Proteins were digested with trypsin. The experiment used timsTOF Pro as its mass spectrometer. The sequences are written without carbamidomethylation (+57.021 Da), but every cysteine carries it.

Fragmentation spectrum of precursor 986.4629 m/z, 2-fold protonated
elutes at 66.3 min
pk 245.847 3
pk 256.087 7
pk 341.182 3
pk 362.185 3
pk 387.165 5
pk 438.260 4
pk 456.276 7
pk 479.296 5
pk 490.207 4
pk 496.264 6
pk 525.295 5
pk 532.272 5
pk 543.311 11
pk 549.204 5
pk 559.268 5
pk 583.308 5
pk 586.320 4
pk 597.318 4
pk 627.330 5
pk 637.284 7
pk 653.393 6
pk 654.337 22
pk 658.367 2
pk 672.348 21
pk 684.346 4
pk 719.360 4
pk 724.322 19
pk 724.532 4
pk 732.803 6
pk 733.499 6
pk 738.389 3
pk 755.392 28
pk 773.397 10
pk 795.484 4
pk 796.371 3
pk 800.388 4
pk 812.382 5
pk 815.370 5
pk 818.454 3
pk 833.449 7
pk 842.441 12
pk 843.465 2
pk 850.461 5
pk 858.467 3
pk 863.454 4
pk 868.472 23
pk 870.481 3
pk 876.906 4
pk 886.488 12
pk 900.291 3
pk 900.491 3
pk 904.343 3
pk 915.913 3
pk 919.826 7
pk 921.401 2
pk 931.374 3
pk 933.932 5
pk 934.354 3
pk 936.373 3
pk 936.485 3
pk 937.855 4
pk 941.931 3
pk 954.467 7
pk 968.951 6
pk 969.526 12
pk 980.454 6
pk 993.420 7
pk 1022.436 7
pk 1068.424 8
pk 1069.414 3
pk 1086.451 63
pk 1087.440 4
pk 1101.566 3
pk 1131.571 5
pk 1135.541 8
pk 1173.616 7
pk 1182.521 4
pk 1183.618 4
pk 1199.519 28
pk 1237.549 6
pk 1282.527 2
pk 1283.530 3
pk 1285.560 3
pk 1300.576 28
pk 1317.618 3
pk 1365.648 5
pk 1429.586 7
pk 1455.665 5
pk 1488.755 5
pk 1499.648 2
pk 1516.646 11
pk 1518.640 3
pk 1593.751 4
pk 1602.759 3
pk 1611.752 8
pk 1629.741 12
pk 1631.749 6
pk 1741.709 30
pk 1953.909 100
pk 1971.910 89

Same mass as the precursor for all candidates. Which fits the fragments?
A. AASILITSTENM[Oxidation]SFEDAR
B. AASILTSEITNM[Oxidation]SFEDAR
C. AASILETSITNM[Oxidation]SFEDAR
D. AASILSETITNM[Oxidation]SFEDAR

AASILSETITNM[Oxidation]SFEDAR, choice D.

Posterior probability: 99%
Peak identities:
m/z 637.284: y_5
m/z 724.322: y_6
m/z 1086.451: y_9
m/z 1199.519: y_10
m/z 1300.576: y_11
m/z 1516.646: y_13
m/z 1629.741: y_14
m/z 815.370: y_14 2+
m/z 456.276: b_5
m/z 543.311: b_6
m/z 672.348: b_7
m/z 773.397: b_8
m/z 886.488: b_9
m/z 1101.566: b_11
m/z 1611.752: b_15
m/z 921.401: y_8-CH4SO
m/z 1068.424: y_9-H2O
m/z 1069.414: y_9-NH3
m/z 1182.521: y_10-NH3
m/z 1283.530: y_11-NH3
m/z 1499.648: y_13-NH3
m/z 941.931: y_17-H2O 2+
m/z 438.260: b_5-H2O
m/z 525.295: b_6-H2O
m/z 654.337: b_7-H2O
m/z 755.392: b_8-H2O
m/z 868.472: b_9-H2O
m/z 969.526: b_10-H2O
m/z 1317.618: b_13-H2O
m/z 1593.751: b_15-H2O
m/z 954.467: p-CH4SO 2+
m/z 1971.910: p